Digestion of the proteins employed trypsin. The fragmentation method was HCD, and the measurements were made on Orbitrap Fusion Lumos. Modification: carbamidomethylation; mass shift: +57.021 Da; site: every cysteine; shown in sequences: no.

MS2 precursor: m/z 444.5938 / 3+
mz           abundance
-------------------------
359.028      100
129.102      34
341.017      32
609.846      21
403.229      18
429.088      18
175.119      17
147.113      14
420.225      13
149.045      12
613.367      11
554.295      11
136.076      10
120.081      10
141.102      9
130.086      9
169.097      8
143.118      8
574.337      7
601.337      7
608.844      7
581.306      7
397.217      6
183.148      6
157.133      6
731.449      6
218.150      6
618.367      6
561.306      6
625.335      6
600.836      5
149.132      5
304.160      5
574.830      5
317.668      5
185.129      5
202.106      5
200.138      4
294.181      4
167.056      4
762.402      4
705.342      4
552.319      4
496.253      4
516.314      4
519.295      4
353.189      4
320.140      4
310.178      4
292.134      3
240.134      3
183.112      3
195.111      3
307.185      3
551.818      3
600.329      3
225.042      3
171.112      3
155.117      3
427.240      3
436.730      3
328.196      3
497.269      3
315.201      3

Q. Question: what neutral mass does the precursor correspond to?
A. Evaluating 3 × (m/z − 1.00728) gives 1330.760 Da.

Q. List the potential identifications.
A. {"IASNSKIVVAMAK": "very strong"}

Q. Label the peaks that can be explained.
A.
| m/z | ion |
|---|---|
| 129.102 | y_1-H2O |
| 130.086 | y_1-NH3 |
| 147.113 | y_1 |
| 157.133 | a_2 |
| 185.129 | b_2 |
| 200.138 | y_2-H2O |
| 202.106 | y_4-NH3++ |
| 218.150 | y_2 |
| 420.225 | y_4 |
| 519.295 | y_5 |
| 574.337 | y_11++ |
| 600.836 | y_12-H2O++ |
| 601.337 | b_6 |
| 609.846 | y_12++ |
| 618.367 | y_6 |
| 731.449 | y_7 |

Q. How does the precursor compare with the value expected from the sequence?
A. The expected m/z is 444.5954, making the error -3.5 ppm.